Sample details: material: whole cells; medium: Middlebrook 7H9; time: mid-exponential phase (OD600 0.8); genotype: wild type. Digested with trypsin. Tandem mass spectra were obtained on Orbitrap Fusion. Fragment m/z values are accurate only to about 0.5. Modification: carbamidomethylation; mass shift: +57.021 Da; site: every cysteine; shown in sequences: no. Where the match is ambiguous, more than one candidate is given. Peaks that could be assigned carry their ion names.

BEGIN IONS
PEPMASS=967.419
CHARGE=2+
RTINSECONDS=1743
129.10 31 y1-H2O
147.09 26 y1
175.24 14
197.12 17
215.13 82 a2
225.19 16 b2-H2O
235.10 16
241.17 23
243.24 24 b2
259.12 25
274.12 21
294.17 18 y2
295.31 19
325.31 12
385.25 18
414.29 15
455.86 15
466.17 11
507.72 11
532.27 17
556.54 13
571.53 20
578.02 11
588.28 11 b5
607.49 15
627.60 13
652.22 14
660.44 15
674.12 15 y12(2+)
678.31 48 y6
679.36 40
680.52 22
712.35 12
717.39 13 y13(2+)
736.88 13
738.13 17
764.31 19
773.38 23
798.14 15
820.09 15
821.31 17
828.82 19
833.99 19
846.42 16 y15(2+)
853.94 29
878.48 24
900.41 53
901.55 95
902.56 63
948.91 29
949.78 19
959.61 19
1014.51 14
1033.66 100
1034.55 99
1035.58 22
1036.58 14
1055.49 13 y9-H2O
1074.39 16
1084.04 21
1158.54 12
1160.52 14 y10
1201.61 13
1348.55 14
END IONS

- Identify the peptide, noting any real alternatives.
  * ELEESGESEEHPTGEFK - 0.99

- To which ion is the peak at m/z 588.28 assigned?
  At m/z 588.28: b5, corresponding to the first 5 residues (ELEES), charge 1+.

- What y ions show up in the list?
  y1, y2, y6, y10, y12, y13 and y15.

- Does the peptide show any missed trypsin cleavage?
  Missed sites: 0.

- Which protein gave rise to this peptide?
  Putative proline/betaine transporter (MSMEI_1441, I7G5Q6), residues 258 to 274; number of other genes with the same peptide: 1.